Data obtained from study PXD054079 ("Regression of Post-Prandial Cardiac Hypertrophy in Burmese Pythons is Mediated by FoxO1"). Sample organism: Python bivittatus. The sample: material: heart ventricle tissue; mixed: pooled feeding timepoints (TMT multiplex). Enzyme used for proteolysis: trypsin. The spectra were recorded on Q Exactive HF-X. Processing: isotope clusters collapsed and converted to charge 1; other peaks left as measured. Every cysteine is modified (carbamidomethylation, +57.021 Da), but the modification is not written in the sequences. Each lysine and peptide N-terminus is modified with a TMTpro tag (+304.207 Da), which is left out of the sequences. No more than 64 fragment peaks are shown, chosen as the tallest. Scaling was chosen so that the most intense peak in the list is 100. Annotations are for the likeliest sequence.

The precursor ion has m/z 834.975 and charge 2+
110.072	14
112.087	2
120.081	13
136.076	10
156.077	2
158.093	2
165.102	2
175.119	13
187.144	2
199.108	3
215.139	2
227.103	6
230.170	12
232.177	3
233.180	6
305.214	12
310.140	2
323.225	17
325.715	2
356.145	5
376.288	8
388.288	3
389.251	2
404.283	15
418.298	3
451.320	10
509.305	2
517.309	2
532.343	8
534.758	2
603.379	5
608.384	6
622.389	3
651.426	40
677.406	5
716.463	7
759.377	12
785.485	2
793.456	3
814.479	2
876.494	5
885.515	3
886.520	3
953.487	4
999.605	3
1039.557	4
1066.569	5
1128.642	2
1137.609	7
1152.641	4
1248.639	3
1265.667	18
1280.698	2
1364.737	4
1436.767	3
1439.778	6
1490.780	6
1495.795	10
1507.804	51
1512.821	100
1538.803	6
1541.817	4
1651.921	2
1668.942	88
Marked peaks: y1 = 175.119, y3 = 389.251, y4 = 517.309, y6 = 793.456, y7 = 953.487, y8 = 1066.569, y9 = 1137.609, y10 = 1265.667, b1 = 404.283, b2 = 532.343, b3 = 603.379, b4 = 716.463, b5 = 876.494, b6 = 1039.557, b7 = 1152.641, b8 = 1280.698, y1-NH3 = 158.093, y10-NH3 = 1248.639, a1 = 376.288, prec = 1668.942, imm(R-NH3) = 112.087, imm(Y) = 136.076, whole tag = 305.214
Plausible peptides:
1) VQALCYLQLTR: 99%
Modifications: only the fixed ones | Matched intensity: 37% | Bond coverage: 9 of 10 | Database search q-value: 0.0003 | Protein: WD repeat and FYVE domain-containing protein 1 (WDFY1, A0A9F3QT01) | Protein positions: 179-189 | Neutral mass: 1667.935 Da | Order not shown by the fragments: L9-T10